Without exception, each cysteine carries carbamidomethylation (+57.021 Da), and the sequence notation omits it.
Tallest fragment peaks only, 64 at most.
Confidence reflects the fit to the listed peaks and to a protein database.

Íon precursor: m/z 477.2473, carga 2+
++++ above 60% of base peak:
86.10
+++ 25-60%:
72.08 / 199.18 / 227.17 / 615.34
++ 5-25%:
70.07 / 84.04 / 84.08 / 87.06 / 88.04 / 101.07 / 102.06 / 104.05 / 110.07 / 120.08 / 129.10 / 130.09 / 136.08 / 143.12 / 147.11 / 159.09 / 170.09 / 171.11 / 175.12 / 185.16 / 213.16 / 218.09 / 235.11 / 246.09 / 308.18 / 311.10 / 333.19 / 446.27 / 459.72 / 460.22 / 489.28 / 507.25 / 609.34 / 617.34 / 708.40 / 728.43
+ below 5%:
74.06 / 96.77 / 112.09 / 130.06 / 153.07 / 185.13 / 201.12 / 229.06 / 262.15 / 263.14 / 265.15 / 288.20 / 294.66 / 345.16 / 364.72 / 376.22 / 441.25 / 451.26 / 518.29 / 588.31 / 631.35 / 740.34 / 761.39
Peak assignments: 72.08 = imm V; 84.08 = imm K-NH3; 86.10 = imm L/I; 87.06 = a1; 104.05 = imm M; 129.10 = y1-H2O; 130.09 = y1-NH3; 136.08 = imm Y; 147.11 = y1; 159.09 = imm W; 218.09 = a2; 229.06 = b2-NH3; 246.09 = b2; 333.19 = y2; 345.16 = b3; 376.22 = internal-VYL; 446.27 = y3; 609.34 = y4; 708.40 = y5
Candidate: NMVYLWK, more likely than not, 80% / something else, less likely, 20%

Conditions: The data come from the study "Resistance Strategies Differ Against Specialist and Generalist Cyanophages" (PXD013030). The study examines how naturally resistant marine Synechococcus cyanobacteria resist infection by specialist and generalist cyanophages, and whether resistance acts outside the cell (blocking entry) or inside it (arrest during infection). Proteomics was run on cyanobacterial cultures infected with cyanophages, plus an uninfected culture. Recorded for this sample: organism: Synechococcus; treatment: cyanophage infection. Protein digestion was performed with trypsin. Mass spectrometer Q Exactive, fragmentation HCD.